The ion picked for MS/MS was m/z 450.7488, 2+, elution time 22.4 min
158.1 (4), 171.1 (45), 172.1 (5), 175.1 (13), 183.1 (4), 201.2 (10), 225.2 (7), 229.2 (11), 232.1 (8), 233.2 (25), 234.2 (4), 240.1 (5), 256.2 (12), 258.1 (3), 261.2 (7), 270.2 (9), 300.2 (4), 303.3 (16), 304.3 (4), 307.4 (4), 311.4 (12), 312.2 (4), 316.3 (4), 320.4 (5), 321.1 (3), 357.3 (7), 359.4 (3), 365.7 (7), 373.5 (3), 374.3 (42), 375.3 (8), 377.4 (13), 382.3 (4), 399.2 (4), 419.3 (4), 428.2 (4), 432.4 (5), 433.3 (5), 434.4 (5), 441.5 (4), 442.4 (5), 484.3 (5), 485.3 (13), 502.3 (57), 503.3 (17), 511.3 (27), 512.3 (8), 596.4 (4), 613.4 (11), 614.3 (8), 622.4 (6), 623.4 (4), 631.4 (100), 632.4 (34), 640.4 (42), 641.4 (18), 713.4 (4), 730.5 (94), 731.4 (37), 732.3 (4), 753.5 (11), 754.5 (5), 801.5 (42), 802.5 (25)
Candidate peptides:
  VAVEQAAGR | 0.99
Elemental formula: C37H65N13O13 | Calculated monoisotopic mass: 899.4825 Da | Precursor mass error: +0.6 ppm | Share of listed intensity explained: 64% | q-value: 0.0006 | Measured neutral mass: 899.483 Da
Fragment ions: 175.1: y1+, 232.1: y2+, 303.3: y3+, 374.3: y4+, 502.3: y5+, 631.4: y6+, 730.5: y7+, 365.7: y7++, 801.5: y8+, 171.1: b2+, 270.2: b3+, 399.2: b4+, 484.3: y5-H2O+, 485.3: y5-NH3+, 613.4: y6-H2O+, 713.4: y7-NH3+, 375.3: y4+ M+1, 503.3: y5+ M+1, 632.4: y6+ M+1, 731.4: y7+ M+1, 802.5: y8+ M+1

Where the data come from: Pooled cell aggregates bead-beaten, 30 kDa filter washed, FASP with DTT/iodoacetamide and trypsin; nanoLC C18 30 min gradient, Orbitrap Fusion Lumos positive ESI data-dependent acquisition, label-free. Sample conditions: organism: enrichment culture (Acetobacterium wieringae and Comamonas sp.); material: cells; medium: H2/bicarbonate minimal medium; treatment: no isoprene; time: 10 days. The enzyme used for digestion was trypsin. Acquired on Orbitrap Fusion Lumos with HCD. Fragment masses are of low resolution, good to about 0.5 m/z.